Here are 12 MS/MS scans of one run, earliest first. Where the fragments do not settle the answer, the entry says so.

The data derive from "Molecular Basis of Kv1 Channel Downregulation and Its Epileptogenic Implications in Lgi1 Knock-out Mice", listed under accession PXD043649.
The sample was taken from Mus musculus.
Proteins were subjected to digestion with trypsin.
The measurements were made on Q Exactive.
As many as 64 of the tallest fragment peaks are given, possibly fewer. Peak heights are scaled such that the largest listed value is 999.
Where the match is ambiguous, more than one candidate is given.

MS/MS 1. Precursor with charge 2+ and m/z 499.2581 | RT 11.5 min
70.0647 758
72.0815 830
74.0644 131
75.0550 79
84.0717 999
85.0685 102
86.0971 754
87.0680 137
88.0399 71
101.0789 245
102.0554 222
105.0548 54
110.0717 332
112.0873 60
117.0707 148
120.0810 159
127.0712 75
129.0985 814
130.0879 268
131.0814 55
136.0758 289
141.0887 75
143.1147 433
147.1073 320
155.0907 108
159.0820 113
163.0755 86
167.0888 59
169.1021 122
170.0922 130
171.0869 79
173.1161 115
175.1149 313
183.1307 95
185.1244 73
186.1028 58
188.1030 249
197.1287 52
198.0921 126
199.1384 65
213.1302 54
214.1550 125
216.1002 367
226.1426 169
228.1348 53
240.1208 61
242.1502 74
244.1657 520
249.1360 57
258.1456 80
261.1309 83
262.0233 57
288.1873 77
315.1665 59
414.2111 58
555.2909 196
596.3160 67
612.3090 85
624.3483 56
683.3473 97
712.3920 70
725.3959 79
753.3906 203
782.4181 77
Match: unknown

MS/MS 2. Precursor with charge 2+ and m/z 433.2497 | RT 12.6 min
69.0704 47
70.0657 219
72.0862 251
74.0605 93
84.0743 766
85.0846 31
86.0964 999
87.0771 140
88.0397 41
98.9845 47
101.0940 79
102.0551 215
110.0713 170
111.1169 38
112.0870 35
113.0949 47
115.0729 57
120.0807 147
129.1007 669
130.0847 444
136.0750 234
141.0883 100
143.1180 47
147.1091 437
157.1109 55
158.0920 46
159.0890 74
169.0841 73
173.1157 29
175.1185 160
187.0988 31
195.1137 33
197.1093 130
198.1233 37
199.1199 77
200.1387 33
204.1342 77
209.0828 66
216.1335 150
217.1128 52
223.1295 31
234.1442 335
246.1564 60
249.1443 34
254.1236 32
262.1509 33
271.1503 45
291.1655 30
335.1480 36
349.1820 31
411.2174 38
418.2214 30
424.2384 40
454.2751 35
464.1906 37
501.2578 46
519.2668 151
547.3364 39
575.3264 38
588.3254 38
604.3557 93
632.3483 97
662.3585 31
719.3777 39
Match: (+57.02)-GRFTISK (tentative)
Peak annotations:
74.0605 Imm-T
86.0964 Imm-L/I
112.0870 Imm-R-NH3
120.0807 Imm-F
129.1007 y1-H2O
130.0847 y1-NH3
216.1335 y2-H2O
234.1442 y2
254.1236 b2-NH3
271.1503 b2
418.2214 b3
424.2384 p-H2O++
501.2578 b4-H2O
519.2668 b4
604.3557 a5
632.3483 b5
719.3777 b6

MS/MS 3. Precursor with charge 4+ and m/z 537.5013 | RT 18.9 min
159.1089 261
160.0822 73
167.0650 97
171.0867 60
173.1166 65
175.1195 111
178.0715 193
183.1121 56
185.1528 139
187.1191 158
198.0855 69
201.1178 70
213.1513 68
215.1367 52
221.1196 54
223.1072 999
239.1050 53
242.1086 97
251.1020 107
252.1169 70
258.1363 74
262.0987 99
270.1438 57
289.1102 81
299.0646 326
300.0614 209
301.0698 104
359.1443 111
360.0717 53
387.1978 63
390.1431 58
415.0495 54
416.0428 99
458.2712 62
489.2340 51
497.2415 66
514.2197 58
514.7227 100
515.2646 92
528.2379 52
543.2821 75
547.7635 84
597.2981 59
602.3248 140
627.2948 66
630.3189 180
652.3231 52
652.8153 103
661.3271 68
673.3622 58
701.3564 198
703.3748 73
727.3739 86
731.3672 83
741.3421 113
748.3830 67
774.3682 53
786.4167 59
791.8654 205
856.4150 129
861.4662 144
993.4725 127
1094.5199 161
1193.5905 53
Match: SYQSVTC(+57.02)QVTHEGH(+57.02)TVEK (tentative) / SYQSVTC(+57.02)QVTHEGHTVE(+57.02)K (doubtful)
The peaks do not settle the modification site.
Peak annotations (top candidate):
223.1072 a2
251.1020 b2
390.1431 internal TC(+57.02)Q
497.2415 y8++
547.7635 y9++
597.2981 y10++
652.3231 y11-H2O++
652.8153 y11-NH3++
661.3271 y11++
727.3739 y6
741.3421 y12++
791.8654 y13++
856.4150 y7
993.4725 y8
1094.5199 y9
1193.5905 y10

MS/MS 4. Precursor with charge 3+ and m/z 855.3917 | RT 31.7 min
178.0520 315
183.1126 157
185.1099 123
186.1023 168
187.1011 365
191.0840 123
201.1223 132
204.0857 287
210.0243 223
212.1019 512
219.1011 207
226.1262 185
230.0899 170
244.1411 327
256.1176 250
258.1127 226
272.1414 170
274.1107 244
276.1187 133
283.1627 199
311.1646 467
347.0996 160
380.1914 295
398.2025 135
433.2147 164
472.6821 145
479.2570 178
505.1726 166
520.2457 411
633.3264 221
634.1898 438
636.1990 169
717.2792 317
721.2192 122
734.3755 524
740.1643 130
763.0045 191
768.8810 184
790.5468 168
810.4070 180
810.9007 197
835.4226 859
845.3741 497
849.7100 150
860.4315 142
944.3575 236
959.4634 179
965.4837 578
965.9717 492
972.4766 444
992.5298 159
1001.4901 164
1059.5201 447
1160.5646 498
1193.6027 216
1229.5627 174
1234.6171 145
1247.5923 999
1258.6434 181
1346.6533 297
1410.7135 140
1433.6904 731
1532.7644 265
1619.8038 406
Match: M(+15.99)SGEC(+57.02)APN(-17.03)VSVSVSTSHTTISGGGSR (doubtful)
Peak annotations:
183.1126 internal IS-H2O
201.1223 internal IS
244.1411 y2-H2O
276.1187 internal STS
347.0996 internal GEC(+57.02)
433.2147 y5
520.2457 y6
633.3264 y7
634.1898 b6-H2O
734.3755 y8
810.4070 y17++
835.4226 y9
849.7100 p-NH3+++
972.4766 y10
1059.5201 y11
1160.5646 y12
1229.5627 y13-H2O
1247.5923 y13
1346.6533 y14
1433.6904 y15
1532.7644 y16
1619.8038 y17

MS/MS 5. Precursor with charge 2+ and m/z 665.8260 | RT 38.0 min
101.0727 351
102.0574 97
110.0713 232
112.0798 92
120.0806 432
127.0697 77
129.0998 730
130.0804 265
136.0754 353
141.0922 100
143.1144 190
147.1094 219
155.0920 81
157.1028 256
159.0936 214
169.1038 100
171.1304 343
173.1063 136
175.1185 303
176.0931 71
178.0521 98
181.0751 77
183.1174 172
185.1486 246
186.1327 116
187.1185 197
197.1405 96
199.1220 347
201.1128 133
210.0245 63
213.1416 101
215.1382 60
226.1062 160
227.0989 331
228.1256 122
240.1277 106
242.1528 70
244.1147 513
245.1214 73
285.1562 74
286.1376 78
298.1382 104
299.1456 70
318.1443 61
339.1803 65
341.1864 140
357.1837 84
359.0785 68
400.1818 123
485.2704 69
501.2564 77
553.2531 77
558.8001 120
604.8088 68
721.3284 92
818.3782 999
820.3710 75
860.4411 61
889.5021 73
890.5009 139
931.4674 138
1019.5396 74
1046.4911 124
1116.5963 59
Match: no reliable match

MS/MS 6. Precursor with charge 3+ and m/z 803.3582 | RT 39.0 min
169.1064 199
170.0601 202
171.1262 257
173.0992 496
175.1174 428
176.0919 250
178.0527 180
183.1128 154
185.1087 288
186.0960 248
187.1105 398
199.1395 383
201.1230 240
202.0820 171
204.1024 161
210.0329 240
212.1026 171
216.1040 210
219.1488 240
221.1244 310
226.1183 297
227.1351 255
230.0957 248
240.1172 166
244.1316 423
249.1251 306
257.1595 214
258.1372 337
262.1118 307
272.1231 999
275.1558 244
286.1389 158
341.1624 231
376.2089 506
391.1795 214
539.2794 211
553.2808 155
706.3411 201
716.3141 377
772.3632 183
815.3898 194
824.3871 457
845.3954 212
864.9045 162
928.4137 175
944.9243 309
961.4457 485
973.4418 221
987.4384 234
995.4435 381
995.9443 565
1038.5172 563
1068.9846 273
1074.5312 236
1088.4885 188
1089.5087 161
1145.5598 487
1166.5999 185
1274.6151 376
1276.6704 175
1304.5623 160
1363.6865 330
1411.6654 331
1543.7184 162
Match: GDVFTC(+57.02)SVMHEAFHNHYTQK (tentative)
Peak annotations:
244.1316 a3
272.1231 b3
539.2794 y4
706.3411 y11++
772.3632 y6-H2O
864.9045 y14++
944.9243 y15++
995.4435 y16++
995.9443 y16++ 13C
1068.9846 y17++
1074.5312 y8
1145.5598 y9
1274.6151 y10
1411.6654 y11

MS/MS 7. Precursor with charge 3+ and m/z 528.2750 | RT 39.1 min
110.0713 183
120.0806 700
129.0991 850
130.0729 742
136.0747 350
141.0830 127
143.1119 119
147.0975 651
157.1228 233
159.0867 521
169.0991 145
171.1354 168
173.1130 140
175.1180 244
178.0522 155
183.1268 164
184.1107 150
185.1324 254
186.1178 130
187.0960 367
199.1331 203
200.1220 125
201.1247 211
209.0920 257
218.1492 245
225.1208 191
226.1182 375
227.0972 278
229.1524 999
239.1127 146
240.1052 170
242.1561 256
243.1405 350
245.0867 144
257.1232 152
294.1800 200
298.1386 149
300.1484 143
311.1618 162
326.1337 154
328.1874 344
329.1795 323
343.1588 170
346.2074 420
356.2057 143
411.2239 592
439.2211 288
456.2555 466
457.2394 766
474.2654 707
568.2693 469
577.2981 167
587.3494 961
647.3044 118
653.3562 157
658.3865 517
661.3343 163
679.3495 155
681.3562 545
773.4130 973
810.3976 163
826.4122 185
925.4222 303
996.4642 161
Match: N(-17.03)KLNDLEDALQQAK (tentative) / NKLN(-17.03)DLEDALQQAK (doubtful)
The peaks do not settle the modification site.
Peak annotations (top candidate):
201.1247 y2-NH3
209.0920 b2-NH3
218.1492 y2
226.1182 b2
294.1800 y5++
329.1795 y3-NH3
343.1588 internal LND
346.2074 y3
456.2555 y4-H2O
457.2394 y4-NH3
474.2654 y4
568.2693 b5
587.3494 y5
653.3562 a6
658.3865 y6
679.3495 y12++
681.3562 b6
773.4130 y7
810.3976 b7
925.4222 b8
996.4642 b9

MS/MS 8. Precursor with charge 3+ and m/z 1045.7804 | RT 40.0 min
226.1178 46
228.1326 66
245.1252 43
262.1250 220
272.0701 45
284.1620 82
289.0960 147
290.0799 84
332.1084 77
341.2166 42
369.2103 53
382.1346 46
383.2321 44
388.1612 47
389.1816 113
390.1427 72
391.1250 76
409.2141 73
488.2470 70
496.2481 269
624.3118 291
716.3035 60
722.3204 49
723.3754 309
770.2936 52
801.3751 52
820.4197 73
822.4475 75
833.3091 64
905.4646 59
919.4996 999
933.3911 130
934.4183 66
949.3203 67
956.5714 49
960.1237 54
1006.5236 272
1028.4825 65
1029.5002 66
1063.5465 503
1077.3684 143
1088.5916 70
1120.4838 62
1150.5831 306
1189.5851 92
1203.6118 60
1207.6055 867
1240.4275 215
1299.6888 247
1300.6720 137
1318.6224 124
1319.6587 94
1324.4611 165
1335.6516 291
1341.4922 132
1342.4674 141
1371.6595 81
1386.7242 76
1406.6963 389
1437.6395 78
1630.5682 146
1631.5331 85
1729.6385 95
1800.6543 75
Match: SDEYNSHDEYTC(+57.02)Q(+0.98)VAQGSGSPVVQSFSR (leaning) / SDEYN(+0.98)SHDEYTC(+57.02)QVAQGSGSPVVQSFSR (doubtful)
The peaks do not settle the modification site.
Peak annotations (top candidate):
228.1326 internal VQ
245.1252 y2-NH3
284.1620 internal SPV
290.0799 internal C(+57.02)Q(+0.98)
332.1084 b3
382.1346 internal HDE
391.1250 internal TC(+57.02)Q(+0.98)
409.2141 y3
496.2481 y4
624.3118 y5
723.3754 y6
822.4475 y7
833.3091 b7
919.4996 y8
1006.5236 y9
1063.5465 y10
1077.3684 b9
1150.5831 y11
1189.5851 y12-H2O
1207.6055 y12
1240.4275 b10
1318.6224 y13-NH3
1324.4611 b11-NH3
1335.6516 y13
1341.4922 b11
1406.6963 y14
1630.5682 b13
1729.6385 b14
1800.6543 b15

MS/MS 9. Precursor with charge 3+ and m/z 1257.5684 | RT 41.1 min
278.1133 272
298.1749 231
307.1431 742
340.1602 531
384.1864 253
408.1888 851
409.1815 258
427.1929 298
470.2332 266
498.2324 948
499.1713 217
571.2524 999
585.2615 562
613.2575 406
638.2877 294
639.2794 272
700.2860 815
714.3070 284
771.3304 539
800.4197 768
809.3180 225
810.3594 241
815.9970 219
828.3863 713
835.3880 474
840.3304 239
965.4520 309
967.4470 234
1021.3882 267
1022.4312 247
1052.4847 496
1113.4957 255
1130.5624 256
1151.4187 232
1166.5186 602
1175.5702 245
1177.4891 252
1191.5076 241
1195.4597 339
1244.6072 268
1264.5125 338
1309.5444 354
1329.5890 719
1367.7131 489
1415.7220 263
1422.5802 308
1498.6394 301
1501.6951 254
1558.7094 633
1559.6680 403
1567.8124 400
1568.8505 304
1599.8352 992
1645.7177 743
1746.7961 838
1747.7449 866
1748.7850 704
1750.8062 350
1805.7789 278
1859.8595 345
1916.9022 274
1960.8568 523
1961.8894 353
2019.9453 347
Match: (+57.02)-TPQNSADC(+57.02)TYNLSSTLTLTSTQYNSHKEYTC(+57.02)K (leaning)
Peak annotations:
278.1133 internal YN
307.1431 y2
340.1602 internal PQN
384.1864 b3
408.1888 y3
427.1929 internal PQNS
470.2332 a4
498.2324 b4
571.2524 y4
585.2615 b5
613.2575 internal PQNSAD
638.2877 b6-H2O
639.2794 b6-NH3
700.2860 y5
771.3304 b7
828.3863 y6
965.4520 y7
1052.4847 y8
1166.5186 y9
1195.4597 b10
1329.5890 y10
1422.5802 b12
1558.7094 y12
1645.7177 y13
1746.7961 y14
1859.8595 y15

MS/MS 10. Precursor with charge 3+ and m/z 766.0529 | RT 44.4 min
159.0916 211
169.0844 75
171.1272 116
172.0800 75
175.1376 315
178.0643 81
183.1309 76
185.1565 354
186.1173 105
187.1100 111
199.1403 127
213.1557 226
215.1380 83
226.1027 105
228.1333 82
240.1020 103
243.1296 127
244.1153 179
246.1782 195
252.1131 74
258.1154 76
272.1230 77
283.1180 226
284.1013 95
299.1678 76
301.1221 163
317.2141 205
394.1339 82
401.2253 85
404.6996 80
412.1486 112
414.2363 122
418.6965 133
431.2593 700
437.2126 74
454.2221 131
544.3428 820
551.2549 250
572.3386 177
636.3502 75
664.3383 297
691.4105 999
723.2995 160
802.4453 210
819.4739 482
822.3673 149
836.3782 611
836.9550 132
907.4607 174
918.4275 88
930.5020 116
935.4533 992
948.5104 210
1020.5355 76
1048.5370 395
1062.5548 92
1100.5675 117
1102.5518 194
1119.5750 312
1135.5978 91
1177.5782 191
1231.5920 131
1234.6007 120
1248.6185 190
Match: QLQERLELAEQKLQQTM(+15.99)R, carrying a potassium ion in place of a proton (+37.956 Da) at an undetermined site (tentative)
Peak annotations:
802.4453 y13++
907.4607 a7
918.4275 b7-NH3
935.4533 b7
1020.5355 a8
1048.5370 b8
1102.5518 b9-NH3
1119.5750 b9
1231.5920 b10-NH3
1248.6185 b10

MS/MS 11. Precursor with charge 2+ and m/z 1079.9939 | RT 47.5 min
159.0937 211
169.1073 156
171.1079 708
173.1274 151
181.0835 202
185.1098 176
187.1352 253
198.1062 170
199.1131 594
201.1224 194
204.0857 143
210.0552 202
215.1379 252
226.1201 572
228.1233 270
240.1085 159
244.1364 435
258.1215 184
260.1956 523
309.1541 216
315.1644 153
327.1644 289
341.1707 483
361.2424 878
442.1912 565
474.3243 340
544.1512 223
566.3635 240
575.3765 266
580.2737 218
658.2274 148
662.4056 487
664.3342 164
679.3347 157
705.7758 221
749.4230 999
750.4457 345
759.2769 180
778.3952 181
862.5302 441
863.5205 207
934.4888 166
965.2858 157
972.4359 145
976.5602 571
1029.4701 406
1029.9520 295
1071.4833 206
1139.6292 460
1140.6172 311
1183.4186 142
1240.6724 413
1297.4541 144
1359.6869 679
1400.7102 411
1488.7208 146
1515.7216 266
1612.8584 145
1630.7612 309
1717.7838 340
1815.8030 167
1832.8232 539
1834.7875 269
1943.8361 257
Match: TPQN(+0.98)SDDC(+57.02)TYNLSSTLTLK (confident)
Peak annotations:
173.1274 internal LS-CO
201.1224 internal LS
215.1379 internal TL
260.1956 y2
309.1541 b3-H2O
315.1644 internal NLS
327.1644 b3
361.2424 y3
442.1912 b4
474.3243 y4
575.3765 y5
658.2274 internal PQN(+0.98)SDD
662.4056 y6
759.2769 b7
862.5302 y8
972.4359 y17-NH3++
976.5602 y9
1029.4701 y18++
1071.4833 p-NH3++
1139.6292 y10
1183.4186 b10
1240.6724 y11
1297.4541 b11
1400.7102 y12
1515.7216 y13
1630.7612 y14
1717.7838 y15
1815.8030 y16-NH3
1832.8232 y16
1943.8361 y17-NH3

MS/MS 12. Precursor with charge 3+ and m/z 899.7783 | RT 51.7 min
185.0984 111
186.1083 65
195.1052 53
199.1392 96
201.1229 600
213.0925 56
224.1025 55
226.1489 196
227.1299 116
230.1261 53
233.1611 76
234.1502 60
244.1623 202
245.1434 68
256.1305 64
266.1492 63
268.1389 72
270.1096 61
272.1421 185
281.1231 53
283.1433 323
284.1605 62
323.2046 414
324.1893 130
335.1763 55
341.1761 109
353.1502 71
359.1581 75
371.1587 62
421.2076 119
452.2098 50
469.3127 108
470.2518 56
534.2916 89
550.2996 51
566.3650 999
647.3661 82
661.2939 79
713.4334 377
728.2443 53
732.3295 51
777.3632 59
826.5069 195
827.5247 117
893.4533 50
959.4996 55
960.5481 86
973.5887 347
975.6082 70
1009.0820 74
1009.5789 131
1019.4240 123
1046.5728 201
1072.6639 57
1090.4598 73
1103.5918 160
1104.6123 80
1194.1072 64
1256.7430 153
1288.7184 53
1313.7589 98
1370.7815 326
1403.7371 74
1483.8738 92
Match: YFPDGTVTWQVDGKPLTTGIE(+57.02)TSK (doubtful)
Peak annotations:
283.1433 a2
893.4533 y8
959.4996 y17++
1103.5918 y10
1194.1072 y22++
1288.7184 y12
1403.7371 y13